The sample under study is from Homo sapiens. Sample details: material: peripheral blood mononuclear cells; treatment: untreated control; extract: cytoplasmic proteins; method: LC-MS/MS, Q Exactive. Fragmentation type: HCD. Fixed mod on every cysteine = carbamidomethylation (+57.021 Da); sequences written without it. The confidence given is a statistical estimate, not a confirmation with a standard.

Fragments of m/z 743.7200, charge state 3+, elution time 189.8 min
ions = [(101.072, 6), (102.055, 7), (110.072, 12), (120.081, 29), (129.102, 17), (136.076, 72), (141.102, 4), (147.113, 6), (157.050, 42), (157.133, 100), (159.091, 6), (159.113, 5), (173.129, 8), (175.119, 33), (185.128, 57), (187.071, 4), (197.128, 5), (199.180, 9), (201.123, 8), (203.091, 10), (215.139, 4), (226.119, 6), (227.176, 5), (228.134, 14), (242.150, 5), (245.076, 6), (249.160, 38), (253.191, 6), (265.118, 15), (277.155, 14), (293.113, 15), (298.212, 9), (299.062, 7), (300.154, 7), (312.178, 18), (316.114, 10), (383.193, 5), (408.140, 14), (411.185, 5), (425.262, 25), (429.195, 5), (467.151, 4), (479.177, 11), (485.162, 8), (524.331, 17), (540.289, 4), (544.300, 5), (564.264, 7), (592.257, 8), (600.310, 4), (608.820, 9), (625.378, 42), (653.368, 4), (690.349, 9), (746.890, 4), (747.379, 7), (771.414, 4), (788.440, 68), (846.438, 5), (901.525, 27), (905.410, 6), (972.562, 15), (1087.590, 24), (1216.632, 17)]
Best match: [+42.0106]-PEQRALLYEDALYTVLHR
Confidence: strong
Modifications: acetylation on the N-terminus
Calculated monoisotopic mass: 2228.1590 Da
Mass error: -9.3 ppm
Protein: Protein unc-13 homolog D (UNC13D, Q70J99)
Protein positions: 49-66
Measured neutral mass: 2228.138 Da
Order not shown by the fragments: P1-L6
Fragment assignments: 101.072 Q immonium; 102.055 E immonium; 110.072 H immonium; 136.076 Y immonium; 157.133 internal-AL-CO; 173.129 internal-TV-CO; 175.119 y1; 185.128 internal-AL; 187.071 internal-DA; 199.180 internal-LL-CO; 201.123 internal-TV; 227.176 internal-LL; 245.076 internal-ED; 249.160 internal-LY-CO; 265.118 internal-YT; 277.155 internal-LY; 293.113 internal-YE; 298.212 internal-ALL; 300.154 internal-DAL; 312.178 y2; 316.114 internal-EDA; 408.140 internal-YED; 425.262 y3; 429.195 internal-EDAL; 479.177 internal-YEDA; 524.331 y4; 544.300 y9²⁺; 600.310 y10-NH3²⁺; 608.820 y10²⁺; 625.378 y5; 690.349 y11²⁺; 746.890 y12²⁺; 771.414 y6-NH3; 788.440 y6; 901.525 y7; 972.562 y8; 1087.590 y9; 1216.632 y10